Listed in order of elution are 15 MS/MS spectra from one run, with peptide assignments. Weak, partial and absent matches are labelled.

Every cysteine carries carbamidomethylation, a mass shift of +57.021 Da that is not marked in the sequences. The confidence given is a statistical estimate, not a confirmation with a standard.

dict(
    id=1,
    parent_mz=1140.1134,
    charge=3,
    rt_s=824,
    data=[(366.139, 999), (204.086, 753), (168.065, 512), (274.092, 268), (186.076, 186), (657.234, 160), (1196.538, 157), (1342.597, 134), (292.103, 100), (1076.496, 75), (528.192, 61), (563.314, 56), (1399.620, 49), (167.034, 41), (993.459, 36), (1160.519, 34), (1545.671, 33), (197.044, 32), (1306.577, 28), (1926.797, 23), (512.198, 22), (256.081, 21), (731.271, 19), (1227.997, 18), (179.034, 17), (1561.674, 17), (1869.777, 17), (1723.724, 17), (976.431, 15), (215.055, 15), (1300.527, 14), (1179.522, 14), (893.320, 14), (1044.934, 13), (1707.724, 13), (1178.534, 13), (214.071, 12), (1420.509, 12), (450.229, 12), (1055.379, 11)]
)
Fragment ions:
450.229: y4
563.314: y5 +I
168.065: ox HexNAc-2H2O
186.076: ox HexNAc-H2O
204.086: ox HexNAc
274.092: ox NeuAc-H2O
292.103: ox NeuAc
366.139: ox HexHexNAc
512.198: ox HexHexNAcFuc
528.192: ox Hex2HexNAc
657.234: ox HexHexNAcNeuAc
993.459: Y0
1196.538: Y1
1342.597: Y1+Fuc
1399.620: Y2
1545.671: Y2+Fuc
1561.674: Y3
1723.724: Y4
Candidates:
1) N[+2424.8671]NSDISSTR (high, 90%)

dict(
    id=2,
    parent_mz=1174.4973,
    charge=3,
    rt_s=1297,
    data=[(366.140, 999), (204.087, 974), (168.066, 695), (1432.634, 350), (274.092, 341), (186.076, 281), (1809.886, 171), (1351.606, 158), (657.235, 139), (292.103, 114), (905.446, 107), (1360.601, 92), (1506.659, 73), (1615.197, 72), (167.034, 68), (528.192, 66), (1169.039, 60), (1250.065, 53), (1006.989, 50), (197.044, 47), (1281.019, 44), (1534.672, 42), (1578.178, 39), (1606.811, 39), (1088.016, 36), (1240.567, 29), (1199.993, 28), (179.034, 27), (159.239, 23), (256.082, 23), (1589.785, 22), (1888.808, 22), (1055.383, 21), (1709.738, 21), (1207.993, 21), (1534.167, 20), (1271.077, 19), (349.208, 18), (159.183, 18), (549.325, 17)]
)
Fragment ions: none made
Candidates: no peptide assigned

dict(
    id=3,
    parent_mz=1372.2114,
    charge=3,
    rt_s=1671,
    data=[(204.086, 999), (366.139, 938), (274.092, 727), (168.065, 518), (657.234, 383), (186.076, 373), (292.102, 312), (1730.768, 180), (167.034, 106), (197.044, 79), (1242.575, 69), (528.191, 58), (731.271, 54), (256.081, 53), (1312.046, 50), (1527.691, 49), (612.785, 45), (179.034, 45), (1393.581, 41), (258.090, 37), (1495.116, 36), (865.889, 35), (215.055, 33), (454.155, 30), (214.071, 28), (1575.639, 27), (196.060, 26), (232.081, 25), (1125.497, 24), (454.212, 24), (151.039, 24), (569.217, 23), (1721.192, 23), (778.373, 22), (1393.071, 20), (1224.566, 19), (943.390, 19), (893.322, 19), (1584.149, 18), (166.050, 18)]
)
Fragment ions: none made
Candidates: none found

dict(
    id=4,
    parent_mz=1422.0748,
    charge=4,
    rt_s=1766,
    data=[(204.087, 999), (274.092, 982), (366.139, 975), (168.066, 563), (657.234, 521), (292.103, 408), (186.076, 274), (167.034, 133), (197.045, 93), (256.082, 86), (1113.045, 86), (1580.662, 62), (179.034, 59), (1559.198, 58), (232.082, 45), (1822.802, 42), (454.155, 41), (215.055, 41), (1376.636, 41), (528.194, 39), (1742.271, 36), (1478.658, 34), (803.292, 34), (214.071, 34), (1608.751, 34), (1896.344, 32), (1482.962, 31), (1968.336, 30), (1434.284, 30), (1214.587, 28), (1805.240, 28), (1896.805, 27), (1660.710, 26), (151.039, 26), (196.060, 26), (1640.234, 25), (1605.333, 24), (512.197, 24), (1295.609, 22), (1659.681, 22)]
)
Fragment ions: none made
Candidates: not identified

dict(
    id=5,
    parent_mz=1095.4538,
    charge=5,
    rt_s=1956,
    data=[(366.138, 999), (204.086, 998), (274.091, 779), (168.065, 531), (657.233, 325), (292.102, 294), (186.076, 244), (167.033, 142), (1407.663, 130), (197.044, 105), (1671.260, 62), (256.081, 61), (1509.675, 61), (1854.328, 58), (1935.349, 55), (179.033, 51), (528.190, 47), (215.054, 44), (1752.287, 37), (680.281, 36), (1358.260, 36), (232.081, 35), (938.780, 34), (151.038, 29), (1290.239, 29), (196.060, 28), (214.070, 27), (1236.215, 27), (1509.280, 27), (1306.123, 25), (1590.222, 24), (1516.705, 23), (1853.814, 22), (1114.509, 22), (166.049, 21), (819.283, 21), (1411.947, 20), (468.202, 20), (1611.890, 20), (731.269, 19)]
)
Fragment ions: none made
Candidates: unknown

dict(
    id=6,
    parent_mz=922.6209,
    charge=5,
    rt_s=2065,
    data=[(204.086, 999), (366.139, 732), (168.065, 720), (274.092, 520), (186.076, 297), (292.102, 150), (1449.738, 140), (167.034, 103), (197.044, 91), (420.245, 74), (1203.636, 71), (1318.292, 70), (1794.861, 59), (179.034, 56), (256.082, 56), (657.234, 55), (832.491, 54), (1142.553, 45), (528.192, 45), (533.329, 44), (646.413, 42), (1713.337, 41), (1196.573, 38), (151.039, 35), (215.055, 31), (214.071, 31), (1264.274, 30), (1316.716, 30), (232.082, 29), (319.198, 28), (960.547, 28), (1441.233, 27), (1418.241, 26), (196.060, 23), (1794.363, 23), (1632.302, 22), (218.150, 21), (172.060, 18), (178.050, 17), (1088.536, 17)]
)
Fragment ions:
218.150: y2 +AK
319.198: y3 +T
420.245: y4 +T
533.329: y5 +L
646.413: y6 +L
832.491: y7 +W
960.547: y8 +Q
1203.636: y10 +NE
1316.716: y11 +I
168.065: ox HexNAc-2H2O
186.076: ox HexNAc-H2O
204.086: ox HexNAc
274.092: ox NeuAc-H2O
292.102: ox NeuAc
366.139: ox HexHexNAc
528.192: ox Hex2HexNAc
657.234: ox HexHexNAcNeuAc
1088.536: Y3+++
1142.553: Y4+++
1196.573: Y5+++
1449.738: Y1++
1632.302: Y3++
1713.337: Y4++
1794.363: Y5++
1794.861: Y5++ M+1
Candidates:
1) M[+15.9949]VSHHN[+1913.6770]LTTGATLINEQWLLTTAK (high, 90%)

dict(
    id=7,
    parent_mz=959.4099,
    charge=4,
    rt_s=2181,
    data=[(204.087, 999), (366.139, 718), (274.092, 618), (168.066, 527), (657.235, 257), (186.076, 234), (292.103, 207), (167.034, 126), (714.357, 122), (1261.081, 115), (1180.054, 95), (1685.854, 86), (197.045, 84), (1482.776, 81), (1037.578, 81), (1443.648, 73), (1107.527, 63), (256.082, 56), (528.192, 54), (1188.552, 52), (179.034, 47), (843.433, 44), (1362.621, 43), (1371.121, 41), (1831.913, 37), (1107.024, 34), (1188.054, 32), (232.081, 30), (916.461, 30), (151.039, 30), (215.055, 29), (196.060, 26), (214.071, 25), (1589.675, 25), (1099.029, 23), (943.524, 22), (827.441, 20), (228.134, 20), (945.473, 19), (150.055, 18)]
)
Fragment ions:
714.357: y6
827.441: y7 +L
1037.578: y9 +PL
228.134: b2 +NL
168.066: ox HexNAc-2H2O
186.076: ox HexNAc-H2O
204.087: ox HexNAc
274.092: ox NeuAc-H2O
292.103: ox NeuAc
366.139: ox HexHexNAc
528.192: ox Hex2HexNAc
657.235: ox HexHexNAcNeuAc
843.433: Y1++
916.461: Y1+Fuc++
1107.024: Y4++
1188.054: Y5++
1482.776: Y0
1685.854: Y1
1831.913: Y1+Fuc
1107.527: Y4++ M+1
1188.552: Y5++ M+1
Candidates:
1) N[+2350.8304]LSMPLLPADFHK as its M+1 isotope (high, 90%)

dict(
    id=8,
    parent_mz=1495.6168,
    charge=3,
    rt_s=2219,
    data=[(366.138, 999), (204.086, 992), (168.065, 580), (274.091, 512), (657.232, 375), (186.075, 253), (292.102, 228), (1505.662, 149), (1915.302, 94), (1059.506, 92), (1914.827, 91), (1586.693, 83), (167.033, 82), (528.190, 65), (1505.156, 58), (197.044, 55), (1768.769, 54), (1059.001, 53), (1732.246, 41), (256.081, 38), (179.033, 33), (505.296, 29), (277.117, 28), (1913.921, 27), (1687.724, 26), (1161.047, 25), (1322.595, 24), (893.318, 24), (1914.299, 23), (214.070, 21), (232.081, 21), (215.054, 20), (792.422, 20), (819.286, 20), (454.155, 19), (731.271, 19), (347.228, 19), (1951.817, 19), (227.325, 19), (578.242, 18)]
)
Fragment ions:
347.228: y3 +SLK
505.296: y5 +SA
792.422: y7 +TW
277.117: b2 +FE
578.242: b5 +VDS
168.065: ox HexNAc-2H2O
186.075: ox HexNAc-H2O
204.086: ox HexNAc
274.091: ox NeuAc-H2O
292.102: ox NeuAc
366.138: ox HexHexNAc
528.190: ox Hex2HexNAc
657.232: ox HexHexNAcNeuAc
1059.001: Y1++
1322.595: Y4++
1913.921: Y0
1059.506: Y1++ M+1
Candidates:
1) FEVDSPVYN[+2569.9046]ATWSASLK as its M+1 isotope (high, 90%)

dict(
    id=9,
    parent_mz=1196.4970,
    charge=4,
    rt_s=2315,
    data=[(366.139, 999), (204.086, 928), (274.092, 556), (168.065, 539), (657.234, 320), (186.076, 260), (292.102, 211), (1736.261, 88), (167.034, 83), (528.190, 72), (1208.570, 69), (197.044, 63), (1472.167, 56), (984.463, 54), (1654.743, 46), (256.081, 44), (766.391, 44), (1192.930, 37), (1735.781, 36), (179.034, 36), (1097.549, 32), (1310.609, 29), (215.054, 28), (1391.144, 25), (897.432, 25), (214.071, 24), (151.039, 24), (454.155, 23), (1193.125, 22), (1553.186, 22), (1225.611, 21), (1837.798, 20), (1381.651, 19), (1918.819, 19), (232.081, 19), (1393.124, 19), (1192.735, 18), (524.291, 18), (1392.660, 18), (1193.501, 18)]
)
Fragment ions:
524.291: y4
766.391: y7 +GNA
897.432: y8 +M
984.463: y9 +S
1097.549: y10 +L
1225.611: y11 +Q
1208.570: y11-NH3
168.065: ox HexNAc-2H2O
186.076: ox HexNAc-H2O
204.086: ox HexNAc
274.092: ox NeuAc-H2O
292.102: ox NeuAc
366.139: ox HexHexNAc
528.190: ox Hex2HexNAc
657.234: ox HexHexNAcNeuAc
1391.144: Y3++
1472.167: Y4++
1553.186: Y5++
Candidates:
1) TLN[+2569.9046]QSSDELQLSMGNAMFVK (high, 90%)

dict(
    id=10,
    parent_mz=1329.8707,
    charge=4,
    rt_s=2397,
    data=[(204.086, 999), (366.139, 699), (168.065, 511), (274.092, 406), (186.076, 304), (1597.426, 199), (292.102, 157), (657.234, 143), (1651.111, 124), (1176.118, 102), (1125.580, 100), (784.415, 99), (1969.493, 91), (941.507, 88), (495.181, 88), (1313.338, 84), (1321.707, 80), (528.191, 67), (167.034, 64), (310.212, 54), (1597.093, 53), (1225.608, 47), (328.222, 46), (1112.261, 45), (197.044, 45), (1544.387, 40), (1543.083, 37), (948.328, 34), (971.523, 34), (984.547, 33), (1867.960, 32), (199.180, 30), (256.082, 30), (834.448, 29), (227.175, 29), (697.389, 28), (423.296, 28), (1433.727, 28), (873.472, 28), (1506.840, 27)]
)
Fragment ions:
834.448: y7
971.523: y8 +H
1125.580: y10 +PG
1321.707: y12 +PV
1506.840: y14 +GK
1225.608: y22++
227.175: b2 +II
328.222: b3 +T
941.507: b8
310.212: b3-H2O
423.296: b4-H2O
199.180: a2
168.065: ox HexNAc-2H2O
186.076: ox HexNAc-H2O
204.086: ox HexNAc
366.139: ox HexHexNAc
528.191: ox Hex2HexNAc
1313.338: Y1+++
1543.083: Y5+++
1867.960: Y0++
1969.493: Y1++
Candidates:
1) IITILEEEMNVSVCGLYTYGKPVPGHVTVSICR carrying about 1582 Da of N-glycan of unsettled composition (high, 90%)

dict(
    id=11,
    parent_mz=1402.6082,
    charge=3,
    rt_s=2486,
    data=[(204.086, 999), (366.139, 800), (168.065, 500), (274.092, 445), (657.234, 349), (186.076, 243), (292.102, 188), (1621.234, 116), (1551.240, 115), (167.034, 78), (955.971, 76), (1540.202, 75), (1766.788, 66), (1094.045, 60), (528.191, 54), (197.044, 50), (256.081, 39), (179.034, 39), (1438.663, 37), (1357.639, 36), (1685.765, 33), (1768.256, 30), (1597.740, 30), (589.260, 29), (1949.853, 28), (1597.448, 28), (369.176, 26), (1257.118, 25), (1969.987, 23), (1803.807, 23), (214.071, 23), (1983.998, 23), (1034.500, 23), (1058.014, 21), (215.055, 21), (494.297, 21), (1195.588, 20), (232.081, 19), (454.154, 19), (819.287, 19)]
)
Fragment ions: none made
Candidates: not identified

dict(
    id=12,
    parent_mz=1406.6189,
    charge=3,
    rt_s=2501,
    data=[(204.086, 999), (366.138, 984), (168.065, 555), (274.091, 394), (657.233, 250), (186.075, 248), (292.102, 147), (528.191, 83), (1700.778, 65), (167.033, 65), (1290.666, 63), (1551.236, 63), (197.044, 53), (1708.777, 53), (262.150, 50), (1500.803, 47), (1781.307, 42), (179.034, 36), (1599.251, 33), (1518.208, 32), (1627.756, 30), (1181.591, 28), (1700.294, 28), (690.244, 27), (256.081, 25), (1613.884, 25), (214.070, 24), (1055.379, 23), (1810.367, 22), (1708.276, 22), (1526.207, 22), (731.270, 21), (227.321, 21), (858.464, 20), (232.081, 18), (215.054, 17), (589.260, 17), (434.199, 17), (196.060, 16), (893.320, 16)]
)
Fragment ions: none made
Candidates: unidentified

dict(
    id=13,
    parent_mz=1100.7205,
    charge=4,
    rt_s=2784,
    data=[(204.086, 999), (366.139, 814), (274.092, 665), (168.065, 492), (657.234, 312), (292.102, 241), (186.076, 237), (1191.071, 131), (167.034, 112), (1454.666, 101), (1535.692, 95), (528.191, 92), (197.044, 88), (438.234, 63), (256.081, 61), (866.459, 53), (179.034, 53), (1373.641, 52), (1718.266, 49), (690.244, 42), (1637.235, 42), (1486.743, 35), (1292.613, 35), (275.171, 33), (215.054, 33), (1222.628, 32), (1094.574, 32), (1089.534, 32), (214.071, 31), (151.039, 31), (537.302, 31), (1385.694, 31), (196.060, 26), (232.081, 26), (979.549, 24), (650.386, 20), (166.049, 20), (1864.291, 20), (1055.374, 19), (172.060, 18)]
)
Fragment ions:
275.171: y3 +GAK
438.234: y4 +Y
537.302: y5 +V
650.386: y6 +L
866.459: y8 +SE
979.549: y9 +I
1094.574: y10 +D
1222.628: y11 +Q
1385.694: y12 +Y
1486.743: y13 +T
168.065: ox HexNAc-2H2O
186.076: ox HexNAc-H2O
204.086: ox HexNAc
274.092: ox NeuAc-H2O
292.102: ox NeuAc
366.139: ox HexHexNAc
528.191: ox Hex2HexNAc
657.234: ox HexHexNAcNeuAc
1089.534: Y0++
1191.071: Y1++
1292.613: Y2++
1373.641: Y3++
1454.666: Y4++
1535.692: Y5++
Candidates:
1) SLTFNETYQDISELVYGAK with an N-glycan of about 2222 Da, composition not settled (high, 90%)

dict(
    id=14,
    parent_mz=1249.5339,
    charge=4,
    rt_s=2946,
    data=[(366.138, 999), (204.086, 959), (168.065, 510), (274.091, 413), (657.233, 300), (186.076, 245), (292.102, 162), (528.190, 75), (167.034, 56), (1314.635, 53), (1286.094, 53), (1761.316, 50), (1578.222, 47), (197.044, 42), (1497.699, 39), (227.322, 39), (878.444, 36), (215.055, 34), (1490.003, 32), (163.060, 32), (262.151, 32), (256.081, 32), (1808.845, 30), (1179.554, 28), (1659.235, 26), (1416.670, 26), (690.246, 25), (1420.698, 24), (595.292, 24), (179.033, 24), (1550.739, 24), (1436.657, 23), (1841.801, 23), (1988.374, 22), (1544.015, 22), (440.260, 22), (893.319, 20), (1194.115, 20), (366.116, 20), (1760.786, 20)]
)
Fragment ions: none made
Candidates: no reliable match

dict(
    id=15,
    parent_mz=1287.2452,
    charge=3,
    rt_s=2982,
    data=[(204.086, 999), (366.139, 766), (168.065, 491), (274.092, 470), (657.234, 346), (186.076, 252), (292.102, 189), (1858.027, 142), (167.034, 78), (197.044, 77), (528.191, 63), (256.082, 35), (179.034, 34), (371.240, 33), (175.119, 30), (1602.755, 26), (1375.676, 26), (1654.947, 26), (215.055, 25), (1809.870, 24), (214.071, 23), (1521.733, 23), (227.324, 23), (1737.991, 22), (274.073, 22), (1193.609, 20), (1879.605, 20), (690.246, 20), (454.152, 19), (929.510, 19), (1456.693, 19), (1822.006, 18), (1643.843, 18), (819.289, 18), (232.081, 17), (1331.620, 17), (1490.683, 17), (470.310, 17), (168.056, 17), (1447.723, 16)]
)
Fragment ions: none made
Candidates: not identified

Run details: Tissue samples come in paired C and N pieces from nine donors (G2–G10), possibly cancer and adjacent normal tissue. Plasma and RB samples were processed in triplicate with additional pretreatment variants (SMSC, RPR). Sample conditions: material: plasma. Protein digestion was performed with trypsin. Fragment ions were generated by HCD.